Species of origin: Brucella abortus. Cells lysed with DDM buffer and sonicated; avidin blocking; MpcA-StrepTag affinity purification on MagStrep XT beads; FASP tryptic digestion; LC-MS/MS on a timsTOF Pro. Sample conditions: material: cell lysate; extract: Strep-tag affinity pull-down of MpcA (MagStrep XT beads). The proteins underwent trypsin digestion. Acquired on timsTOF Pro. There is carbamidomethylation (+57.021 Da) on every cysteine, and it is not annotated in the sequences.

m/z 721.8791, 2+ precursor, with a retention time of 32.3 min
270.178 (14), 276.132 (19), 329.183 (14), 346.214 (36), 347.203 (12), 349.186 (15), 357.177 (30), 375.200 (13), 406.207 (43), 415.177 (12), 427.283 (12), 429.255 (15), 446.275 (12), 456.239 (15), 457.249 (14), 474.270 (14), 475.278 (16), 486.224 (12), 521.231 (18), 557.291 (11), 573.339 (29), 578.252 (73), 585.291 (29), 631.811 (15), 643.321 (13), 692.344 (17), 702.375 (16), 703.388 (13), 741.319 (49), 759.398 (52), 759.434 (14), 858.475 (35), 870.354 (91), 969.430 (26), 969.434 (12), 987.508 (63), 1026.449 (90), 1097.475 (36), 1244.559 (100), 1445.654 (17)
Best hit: AVDAVEVGNALAADK
Chance of being right: 90%
Mods: none | Intensity explained: 23% | Backbone bonds with an ion: 5 of 14 | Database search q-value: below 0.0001 | Source protein: DUF2291 domain-containing protein (BruAb2_0370, Q578Y3) | Location: 75-89 | Taxon: Brucella abortus | Observed mass: 1441.744 Da | Order not shown by the fragments: A1-A4, N9-K15
Peak annotations:
270.178 14 ?
276.132 19 ?
329.183 14 a4
346.214 36 ?
347.203 12 ?
349.186 15 ?
357.177 30 b4
375.200 13 ?
406.207 43 ?
415.177 12 ?
427.283 12 ?
429.255 15 ?
446.275 12 ?
456.239 15 b5
457.249 14 ?
474.270 14 ?
475.278 16 ?
486.224 12 ?
521.231 18 ?
557.291 11 a6
573.339 29 ?
578.252 73 ?
585.291 29 b6
631.811 15 ?
643.321 13 ?
692.344 17 ?
702.375 16 y7
703.388 13 ?
741.319 49 ?
759.398 52 y8
759.434 14 ?
858.475 35 y9
870.354 91 ?
969.430 26 ?
969.434 12 ?
987.508 63 y10
1026.449 90 ?
1097.475 36 ?
1244.559 100 ?
1445.654 17 ?